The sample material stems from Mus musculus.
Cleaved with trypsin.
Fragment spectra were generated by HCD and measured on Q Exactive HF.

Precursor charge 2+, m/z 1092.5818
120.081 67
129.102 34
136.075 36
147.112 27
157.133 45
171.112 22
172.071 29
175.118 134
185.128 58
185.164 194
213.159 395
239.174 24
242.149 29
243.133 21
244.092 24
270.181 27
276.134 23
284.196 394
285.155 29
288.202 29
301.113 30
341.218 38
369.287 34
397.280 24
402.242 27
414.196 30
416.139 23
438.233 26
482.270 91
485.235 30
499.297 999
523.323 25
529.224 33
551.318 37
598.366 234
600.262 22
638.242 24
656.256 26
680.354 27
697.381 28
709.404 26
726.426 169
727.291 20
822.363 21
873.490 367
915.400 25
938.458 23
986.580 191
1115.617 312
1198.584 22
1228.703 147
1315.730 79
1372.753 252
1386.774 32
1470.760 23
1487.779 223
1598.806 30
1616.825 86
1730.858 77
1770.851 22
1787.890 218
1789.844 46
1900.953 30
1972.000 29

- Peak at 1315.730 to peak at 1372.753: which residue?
  Gap: 57.023 | Match: glycine (G) | Residue mass: 57.021

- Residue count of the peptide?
  20 amino acid residues.

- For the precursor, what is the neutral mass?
  Mass (neutral) 2183.149 Da, computed as (m/z − 1.00728) × 2.

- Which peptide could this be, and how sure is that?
  VLALGNEDGSIEIFQVPNLR (prob. 0.99)

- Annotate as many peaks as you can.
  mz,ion
120.08,imm F
157.13,internal LA-CO
171.11,internal LG
172.07,internal GN
175.12,y1
185.13,internal LA
185.16,a2
213.16,b2
242.15,internal ALG
243.13,internal IE
244.09,internal NE
276.13,internal FQ
284.20,b3
285.16,internal LGN
288.20,y2
301.11,internal GNE
369.29,a4
397.28,b4
402.24,y3
414.20,internal LGNE
416.14,internal GNED
482.27,y4-NH3
499.30,y4
551.32,b6-NH3
598.37,y5
680.35,b7-NH3
697.38,b7
709.40,y6-NH3
726.43,y6
873.49,y7
938.46,b10-H2O
986.58,y8
1115.62,y9
1198.58,b12
1228.70,y10
1315.73,y11
1372.75,y12
1470.76,y13-NH3
1487.78,y13
1598.81,y14-H2O
1616.83,y14
1730.86,y15
1770.85,y16-NH3
1787.89,y16
1900.95,y17
1972.00,y18

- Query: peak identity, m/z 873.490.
  It is y7 at m/z 873.490: the last 7 residues (FQVPNLR), charge 1+.

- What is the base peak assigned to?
  The identity of the m/z 499.297 peak is y4: the last 4 residues (PNLR), charge 1+.